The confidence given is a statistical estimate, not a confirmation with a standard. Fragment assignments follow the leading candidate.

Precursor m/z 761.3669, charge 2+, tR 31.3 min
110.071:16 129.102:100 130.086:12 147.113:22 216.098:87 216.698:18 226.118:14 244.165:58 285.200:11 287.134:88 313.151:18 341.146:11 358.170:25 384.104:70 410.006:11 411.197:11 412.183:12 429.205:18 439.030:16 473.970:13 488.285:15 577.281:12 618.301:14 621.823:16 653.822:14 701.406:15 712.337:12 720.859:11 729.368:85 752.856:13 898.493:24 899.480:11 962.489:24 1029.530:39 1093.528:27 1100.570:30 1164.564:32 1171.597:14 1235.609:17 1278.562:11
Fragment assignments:
y_1-18: 129.102
y_1-17: 130.086
y_1: 147.113
b_2: 216.098
y_2: 244.165
b_3: 287.134
b_4-17: 341.146
b_4: 358.170
b_5-18: 411.197
b_5-17: 412.183
b_5: 429.205
y_4: 488.285
y_11(2+): 618.301
y_12-64(2+): 621.823
y_12(2+): 653.822
y_6: 701.406
precursor-64(2+): 729.368
precursor-17(2+): 752.856
y_8-64: 898.493
y_8: 962.489
y_9-64: 1029.530
y_9: 1093.528
y_10-64: 1100.570
y_10: 1164.564
y_11-64: 1171.597
y_11: 1235.609
b_12: 1278.562
Plausible peptides:
#1 TNAAAMNM[Oxidation]GRPFPK (0.98)
Mods: oxidation on M8
Formula: C64H104N20O19S2
Calculated monoisotopic mass: 1520.7228 Da
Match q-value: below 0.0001
Source protein: La-related protein 4 (Larp4, Q8BWW4)
Protein positions: 354-367
Observed mass: 1520.719 Da

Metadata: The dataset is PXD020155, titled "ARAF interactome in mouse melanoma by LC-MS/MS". The origin of the sample is Mus musculus. Recorded for this sample: strain: NRAS-mutated mouse melanoma cells; material: cultured melanoma cells; medium: HAM F-12 with 10% fetal bovine serum; extract: anti-ARAF immunoprecipitation, on-bead tryptic digest. Digestion of the proteins employed trypsin. Fragment spectra were generated by HCD and measured on Q Exactive HF-X.